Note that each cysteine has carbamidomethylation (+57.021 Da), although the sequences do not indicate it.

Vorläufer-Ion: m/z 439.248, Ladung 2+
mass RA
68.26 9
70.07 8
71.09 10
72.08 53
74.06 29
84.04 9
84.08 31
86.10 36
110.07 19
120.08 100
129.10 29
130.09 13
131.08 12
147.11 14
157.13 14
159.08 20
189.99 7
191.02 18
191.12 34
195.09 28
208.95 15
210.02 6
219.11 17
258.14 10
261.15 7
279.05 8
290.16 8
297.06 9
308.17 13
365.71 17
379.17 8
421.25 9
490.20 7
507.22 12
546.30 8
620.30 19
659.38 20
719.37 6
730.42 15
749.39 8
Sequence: FAIREGGK (prob. 98%)
Mods: none
Chemical formula: C39H64N12O11
Calculated monoisotopic mass: 876.4818 Da
Explained intensity: 49%
Bond coverage: 5 of 7
Precursor neutral mass: 876.481 Da
Residues the ladder does not order: R4-E5
Fragment matches: 147.11 y1, 261.15 y3, 546.30 y5, 659.38 y6, 730.42 y7, 365.71 y7++, 219.11 b2, 129.10 y1-H2O, 130.09 y1-NH3, 191.12 a2, 84.04 immonium E-H2O, 84.08 immonium K-NH3, 86.10 immonium L/I, 120.08 immonium F

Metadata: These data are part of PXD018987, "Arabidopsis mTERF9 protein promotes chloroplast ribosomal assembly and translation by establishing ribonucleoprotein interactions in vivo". The material is from Arabidopsis thaliana. Immunoprecipitated proteins precipitated in methanol/ammonium acetate, reduced, alkylated, trypsin digested; nanoLC C18 (Easy-nLC 1000) on Q Exactive Plus, positive mode, DDA top10 HCD. enzyme=trypsin.